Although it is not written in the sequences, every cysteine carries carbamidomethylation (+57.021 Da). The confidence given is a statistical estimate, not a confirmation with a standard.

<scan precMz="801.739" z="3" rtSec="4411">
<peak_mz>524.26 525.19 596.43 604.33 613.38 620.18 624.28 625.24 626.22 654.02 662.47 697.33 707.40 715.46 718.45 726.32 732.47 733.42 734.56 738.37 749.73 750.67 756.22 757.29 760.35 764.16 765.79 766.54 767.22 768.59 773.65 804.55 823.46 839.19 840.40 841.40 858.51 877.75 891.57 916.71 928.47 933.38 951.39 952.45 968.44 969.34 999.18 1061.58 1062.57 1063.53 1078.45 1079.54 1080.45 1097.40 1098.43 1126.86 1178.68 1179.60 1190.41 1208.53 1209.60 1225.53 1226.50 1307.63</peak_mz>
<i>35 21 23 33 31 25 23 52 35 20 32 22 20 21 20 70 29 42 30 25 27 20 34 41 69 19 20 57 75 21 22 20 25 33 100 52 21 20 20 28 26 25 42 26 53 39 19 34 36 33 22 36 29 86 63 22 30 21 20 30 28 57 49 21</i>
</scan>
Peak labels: y4 524.26 | y5 625.24 | y6 726.32 | y7 840.40 | y8 968.44 | y9 1097.40 | y10 1225.53 | y10²⁺ 613.38 | y13²⁺ 757.29 | b6 662.47 | b7 733.42 | b8 804.55 | b9 891.57 | b11 1079.54 | b12 1178.68 | b14²⁺ 718.45 | b20²⁺ 1062.57 | y10-NH3 1208.53 | y12-H2O²⁺ 697.33 | b7-H2O 715.46 | b13²⁺ or y11-H2O²⁺ 654.02 | y7 13C 841.40 | y8 13C 969.34 | y9 13C 1098.43 | b12 13C 1179.60 | y10-NH3 13C 1209.60 | y10 13C 1226.50
Interpretation: SK[+4.0251]LSELAASTSVQEQNTTDEEK[+4.0251], 99%
Mods: a SILAC label on K2 and a SILAC label on K22 | Molecular formula: C97H155[2H]8N27O43 | Calculated monoisotopic mass: 2402.1900 Da | Bonds covered: 13 of 21 | Measured neutral mass: 2402.195 Da | Residues whose order the peaks leave open: S1-L6, T10-S11, D19-E20, E21-K22

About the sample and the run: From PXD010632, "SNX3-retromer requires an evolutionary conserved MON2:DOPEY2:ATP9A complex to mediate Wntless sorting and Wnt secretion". Species sampled: Homo sapiens. The sample: strain: RPE-1; material: cell lysate; extract: GFP nanotrap immunoprecipitation; silac channels: GFP (light), GFP-SNX3 (medium), GFP-SNX12 (heavy). Digestion was done with trypsin. Instrument used: LTQ Orbitrap Velos. Fragmentation used: CID. MS2 resolution: low (0.5 m/z tolerance).